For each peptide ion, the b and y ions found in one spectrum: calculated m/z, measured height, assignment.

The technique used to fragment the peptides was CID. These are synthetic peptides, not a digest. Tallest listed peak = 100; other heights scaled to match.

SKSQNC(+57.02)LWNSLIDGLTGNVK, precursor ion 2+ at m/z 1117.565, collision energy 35
360.224 2 y3
417.246 11 y4
431.225 2 b4
515.301 2 y10++
518.293 21 y5
545.268 5 b5
603.272 3 b10++
631.377 4 y6
688.399 100 y7
705.298 3 b6
708.878 2 y13++
716.356 2 b12++
765.420 2 y14++
773.870 2 b13++
802.380 5 b14++
803.426 46 y8
818.383 12 b7
845.435 3 y15++
858.922 3 b15++
902.457 5 y16++
909.446 1 b16++
916.510 31 y9
966.486 3 y17++
994.978 2 b18++
1004.462 22 b8
1010.002 4 y18++
1029.594 20 y10
1044.513 15 b19++
1116.626 1 y11
1118.505 1 b9
1205.537 6 b10
1230.669 48 y12
1318.621 14 b11
1416.748 40 y13
1431.705 24 b12
1529.832 23 y14
1546.732 73 b13
1603.753 5 b14
1689.863 10 y15
1716.837 12 b15
1803.906 6 y16
1817.885 5 b16
1874.906 1 b17
1931.964 1 y17
1988.949 1 b18

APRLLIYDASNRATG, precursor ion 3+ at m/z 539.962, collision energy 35
163.103 1 b3++
169.097 1 b2
177.087 5 y2
248.124 1 y3
276.187 1 b5++
303.154 3 y6++
325.198 1 b3
332.729 5 b6++
338.672 4 y7++
396.186 3 y8++
404.225 2 y4
414.261 16 b7++
438.282 1 b4
471.774 30 b8++
477.717 12 y9++
507.293 25 b9++
518.268 12 y5
534.259 1 y10++
551.366 12 b5
605.300 19 y6
607.830 3 b11++
647.344 1 y12++
664.450 17 b6
676.337 7 y7
685.881 17 b12++
721.399 100 b13++
725.394 1 y13++
771.923 6 b14++
791.364 6 y8
827.514 6 b7
942.541 5 b8
954.428 1 y9
1013.578 1 b9
1067.512 1 y10
1100.610 1 b10

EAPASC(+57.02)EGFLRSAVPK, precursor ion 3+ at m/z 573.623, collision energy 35
201.087 4 b2
244.166 3 y2
251.155 1 y5++
298.140 1 b3
329.206 4 y6++
343.234 1 y3
369.177 1 b4
385.748 6 y7++
414.271 1 y4
456.209 1 b5
459.282 7 y8++
487.793 14 y9++
501.303 19 y5
552.314 24 y10++
616.240 1 b6
632.329 65 y11++
653.298 2 b12++
657.404 1 y6
675.845 100 y12++
711.364 27 y13++
738.351 9 b14++
745.282 3 b7
759.890 76 y14++
770.488 1 y7
786.877 4 b15++
795.409 1 y15++
917.557 1 y8
974.578 1 y9
1475.695 1 b14

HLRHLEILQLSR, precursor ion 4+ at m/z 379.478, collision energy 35
126.079 1 b2++
136.422 2 b3+++
175.119 20 y1
182.108 1 b4+++
188.121 6 y3++
204.129 1 b3++
251.150 1 b2
252.150 10 y4++
262.151 36 y2
272.659 1 b4++
300.512 5 b7+++
329.201 29 b5++
370.221 3 y9+++
375.235 29 y3
393.722 7 b6++
407.251 1 b3
418.587 6 b10+++
422.254 1 y10+++
429.756 1 y7++
447.598 3 b11+++
450.264 5 b7++
459.949 1 y11+++
486.298 29 y8++
503.294 25 y4
506.806 100 b8++
544.310 1 b4
554.827 1 y9++
570.835 62 b9++
616.378 1 y5
627.378 1 b10++
657.394 1 b5
729.462 1 y6
786.437 1 b6
899.521 1 b7
1012.605 1 b8

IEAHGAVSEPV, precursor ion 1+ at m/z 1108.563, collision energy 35
451.230 3 b4
508.251 1 b5
579.289 9 b6
658.341 1 y7
678.357 32 b7
765.389 8 b8
795.400 6 y8
866.437 15 y9
894.432 100 b9
991.484 3 b10

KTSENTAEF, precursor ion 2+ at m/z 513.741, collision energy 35
166.086 32 y1
230.150 1 b2
280.637 1 b5++
295.129 11 y2
317.182 1 b3
331.161 1 b6++
366.166 6 y3
366.680 6 b7++
431.201 37 b8++
446.225 5 b4
467.214 3 y4
560.267 4 b5
581.257 3 y5
661.315 9 b6
710.299 1 y6
732.352 41 b7
797.331 2 y7
861.395 100 b8
898.379 1 y8